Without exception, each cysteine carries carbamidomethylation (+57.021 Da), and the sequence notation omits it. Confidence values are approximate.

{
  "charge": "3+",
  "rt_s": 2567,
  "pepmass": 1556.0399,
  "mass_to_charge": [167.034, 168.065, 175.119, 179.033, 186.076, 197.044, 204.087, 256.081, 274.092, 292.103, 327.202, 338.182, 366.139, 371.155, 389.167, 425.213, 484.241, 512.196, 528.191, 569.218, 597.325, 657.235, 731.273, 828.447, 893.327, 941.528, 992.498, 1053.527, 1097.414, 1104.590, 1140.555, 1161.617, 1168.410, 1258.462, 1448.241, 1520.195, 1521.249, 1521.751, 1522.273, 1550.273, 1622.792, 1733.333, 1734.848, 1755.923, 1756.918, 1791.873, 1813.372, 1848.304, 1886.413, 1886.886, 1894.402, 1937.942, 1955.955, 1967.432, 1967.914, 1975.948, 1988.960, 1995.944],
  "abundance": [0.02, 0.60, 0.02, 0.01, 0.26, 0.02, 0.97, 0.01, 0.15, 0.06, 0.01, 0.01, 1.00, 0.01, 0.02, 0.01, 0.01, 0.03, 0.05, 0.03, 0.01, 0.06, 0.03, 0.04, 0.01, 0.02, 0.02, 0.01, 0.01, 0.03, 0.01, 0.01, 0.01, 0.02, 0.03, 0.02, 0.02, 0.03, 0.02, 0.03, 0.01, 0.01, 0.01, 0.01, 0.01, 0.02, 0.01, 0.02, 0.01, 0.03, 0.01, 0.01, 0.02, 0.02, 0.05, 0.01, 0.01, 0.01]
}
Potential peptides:
* SDSVILNVLYGPDAPTISPLNTSYR with an N-glycan of about 1972 Da, composition not settled, taking the precursor as the M+2 isotope peak (prob. 0.90)
Neutral mass: 4665.098 Da
Peak labels: 175.119 (y1); 338.182 (y2); 425.213 (y3); 389.167 (b4); 828.447 (b8); 941.528 (b9); 1104.590 (b10); 1161.617 (b11); 1755.923 (b17); 1734.848 (y16-NH3); 371.155 (b4-H2O); 484.241 (b5-H2O); 597.325 (b6-H2O); 168.065 (HexNAc-2H2O); 186.076 (HexNAc-H2O); 204.087 (HexNAc); 366.139 (HexHexNAc); 512.196 (HexHexNAcFuc); 528.191 (Hex2HexNAc); 1448.241 (Y1^2); 1521.249 (Y1+Fuc^2); 1622.792 (Y2+Fuc^2); 327.202 (int(LNV)); 1521.751 (Y1+Fuc^2 M+1); 1756.918 (b17 M+1)

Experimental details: Proteolytic enzyme: trypsin. How were the ions fragmented? By HCD.